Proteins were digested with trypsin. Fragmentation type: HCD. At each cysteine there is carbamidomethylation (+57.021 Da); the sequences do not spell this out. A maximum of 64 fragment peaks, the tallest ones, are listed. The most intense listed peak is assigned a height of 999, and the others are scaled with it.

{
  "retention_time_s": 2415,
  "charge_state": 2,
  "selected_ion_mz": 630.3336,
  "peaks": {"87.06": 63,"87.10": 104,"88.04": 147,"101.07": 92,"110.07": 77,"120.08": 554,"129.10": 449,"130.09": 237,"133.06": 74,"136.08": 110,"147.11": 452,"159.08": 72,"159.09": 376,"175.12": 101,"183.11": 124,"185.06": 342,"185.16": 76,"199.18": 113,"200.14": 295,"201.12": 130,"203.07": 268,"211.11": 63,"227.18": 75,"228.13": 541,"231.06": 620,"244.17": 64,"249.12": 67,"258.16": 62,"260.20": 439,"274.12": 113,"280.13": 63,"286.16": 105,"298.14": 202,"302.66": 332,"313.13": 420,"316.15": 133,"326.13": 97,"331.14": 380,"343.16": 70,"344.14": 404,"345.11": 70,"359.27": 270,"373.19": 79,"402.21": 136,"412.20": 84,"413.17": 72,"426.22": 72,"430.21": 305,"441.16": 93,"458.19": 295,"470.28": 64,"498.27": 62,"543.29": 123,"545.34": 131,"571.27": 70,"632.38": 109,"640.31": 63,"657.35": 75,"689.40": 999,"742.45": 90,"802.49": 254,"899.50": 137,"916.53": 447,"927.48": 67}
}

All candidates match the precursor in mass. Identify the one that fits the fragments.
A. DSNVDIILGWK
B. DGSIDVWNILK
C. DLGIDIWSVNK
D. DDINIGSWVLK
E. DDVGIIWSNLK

D

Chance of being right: 99%
Peaks accounted for:
y1 147.11
y2 260.20
y3 359.27
y4 545.34
y5 632.38
y6 689.40
y7 802.49
y8 916.53
b2 231.06
b3 344.14
b4 458.19
y1-H2O 129.10
y1-NH3 130.09
y8-NH3 899.50
b3-H2O 326.13
b4-NH3 441.16
a1 88.04
a2 203.07
a3 316.15
internal IN-CO 200.14
internal IN 228.13
internal WV-CO 258.16
internal SW 274.12
internal WV 286.16
internal GSW-H2O 313.13
internal GSW 331.14
internal DIN 343.16
internal SWV 373.19
internal GSWV 430.21
Imm-N 87.06
Imm-W 159.09